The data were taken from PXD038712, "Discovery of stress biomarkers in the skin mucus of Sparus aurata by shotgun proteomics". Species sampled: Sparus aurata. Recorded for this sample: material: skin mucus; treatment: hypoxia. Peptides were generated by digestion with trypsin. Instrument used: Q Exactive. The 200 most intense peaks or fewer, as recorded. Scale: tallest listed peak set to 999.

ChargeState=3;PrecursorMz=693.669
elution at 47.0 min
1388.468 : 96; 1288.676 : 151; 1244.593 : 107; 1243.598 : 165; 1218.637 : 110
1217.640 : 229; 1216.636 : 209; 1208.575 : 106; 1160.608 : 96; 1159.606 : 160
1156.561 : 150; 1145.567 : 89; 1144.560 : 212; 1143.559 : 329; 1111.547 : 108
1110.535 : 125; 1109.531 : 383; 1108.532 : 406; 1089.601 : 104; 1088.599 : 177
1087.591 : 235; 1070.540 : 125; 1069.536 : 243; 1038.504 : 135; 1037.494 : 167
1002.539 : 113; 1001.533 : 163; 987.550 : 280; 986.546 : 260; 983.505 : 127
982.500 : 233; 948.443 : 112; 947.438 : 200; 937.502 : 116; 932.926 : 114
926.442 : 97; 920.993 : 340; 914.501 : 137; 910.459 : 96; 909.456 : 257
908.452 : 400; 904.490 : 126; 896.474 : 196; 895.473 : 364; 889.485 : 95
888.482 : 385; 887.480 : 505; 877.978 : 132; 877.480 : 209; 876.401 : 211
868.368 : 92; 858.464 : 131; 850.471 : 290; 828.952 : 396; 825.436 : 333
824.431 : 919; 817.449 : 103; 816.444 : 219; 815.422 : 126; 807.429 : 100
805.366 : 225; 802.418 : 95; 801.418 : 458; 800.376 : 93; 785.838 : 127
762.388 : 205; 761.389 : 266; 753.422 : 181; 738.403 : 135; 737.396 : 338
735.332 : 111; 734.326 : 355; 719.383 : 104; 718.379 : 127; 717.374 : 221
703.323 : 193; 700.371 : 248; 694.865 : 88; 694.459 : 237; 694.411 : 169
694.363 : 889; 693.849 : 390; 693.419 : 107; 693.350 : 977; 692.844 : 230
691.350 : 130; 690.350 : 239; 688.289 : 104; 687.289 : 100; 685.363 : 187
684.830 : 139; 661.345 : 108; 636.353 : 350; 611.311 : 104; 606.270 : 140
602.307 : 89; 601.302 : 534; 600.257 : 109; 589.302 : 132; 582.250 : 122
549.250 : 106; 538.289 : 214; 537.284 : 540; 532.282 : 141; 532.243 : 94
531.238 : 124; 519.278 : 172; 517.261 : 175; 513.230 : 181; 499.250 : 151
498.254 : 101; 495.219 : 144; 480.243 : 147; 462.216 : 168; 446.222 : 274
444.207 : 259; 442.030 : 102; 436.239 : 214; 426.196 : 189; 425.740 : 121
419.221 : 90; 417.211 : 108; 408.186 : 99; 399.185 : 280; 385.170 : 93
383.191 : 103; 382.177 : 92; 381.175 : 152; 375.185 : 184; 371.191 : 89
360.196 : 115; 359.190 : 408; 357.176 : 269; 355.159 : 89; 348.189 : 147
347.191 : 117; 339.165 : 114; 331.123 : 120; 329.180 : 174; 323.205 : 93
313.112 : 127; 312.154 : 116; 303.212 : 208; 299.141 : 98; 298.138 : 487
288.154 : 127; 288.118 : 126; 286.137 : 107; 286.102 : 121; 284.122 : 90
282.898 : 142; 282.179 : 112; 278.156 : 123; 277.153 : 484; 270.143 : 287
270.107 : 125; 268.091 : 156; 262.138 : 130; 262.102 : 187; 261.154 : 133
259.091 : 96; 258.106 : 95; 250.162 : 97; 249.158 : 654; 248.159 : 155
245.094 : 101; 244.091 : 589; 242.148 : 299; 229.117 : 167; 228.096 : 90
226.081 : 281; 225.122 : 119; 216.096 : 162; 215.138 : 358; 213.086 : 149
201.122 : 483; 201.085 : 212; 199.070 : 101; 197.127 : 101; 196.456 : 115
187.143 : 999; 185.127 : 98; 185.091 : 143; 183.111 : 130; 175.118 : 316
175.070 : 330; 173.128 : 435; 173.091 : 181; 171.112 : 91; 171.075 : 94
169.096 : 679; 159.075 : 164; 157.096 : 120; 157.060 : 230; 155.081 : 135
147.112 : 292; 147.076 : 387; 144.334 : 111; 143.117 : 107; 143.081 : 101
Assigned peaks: 147.076 [a2], 147.112 [y1], 157.060 [b2-H2O], 175.070 [b2], 244.091 [b3-H2O], 245.094 [b3-H2O isotope], 248.159 [y2], 262.102 [b3], 270.143 [internal SSL-H2O], 288.154 [internal SSL], 347.191 [a4], 357.176 [b4-H2O], 359.190 [internal ASTV], 360.196 [internal ASTV isotope], 375.185 [b4], 436.239 [y4], 444.207 [b5-H2O], 462.216 [b5], 519.278 [y5-H2O], 531.238 [b6-H2O], 537.284 [y5], 538.289 [y5 isotope], 549.250 [b6], 636.353 [y6], 737.396 [y7], 738.403 [y7 isotope], 824.431 [y8], 825.436 [y8 isotope], 895.473 [y9], 896.474 [y9 isotope], 982.500 [y10], 983.505 [y10 isotope], 1069.536 [y11], 1070.540 [y11 isotope], 1156.561 [y12], 1243.598 [y13], 1244.593 [y13 isotope]
Ranking:
1. SSSLSSSSLSSSSASTVTSTTK [0.99]
Chemical formula: C81H143N23O40 | Theoretical neutral mass: 2077.9863 Da | Share of listed intensity explained: 23% | Cleavages seen: 17 of 21 | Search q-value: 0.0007 | Source protein: Keratin, type I cytoskeletal 13-like (LOC115575999, A0A671WEC4) | Protein positions: 413-434 | Protein's organism: Sparus aurata | Cleavage: one end was not made by the enzyme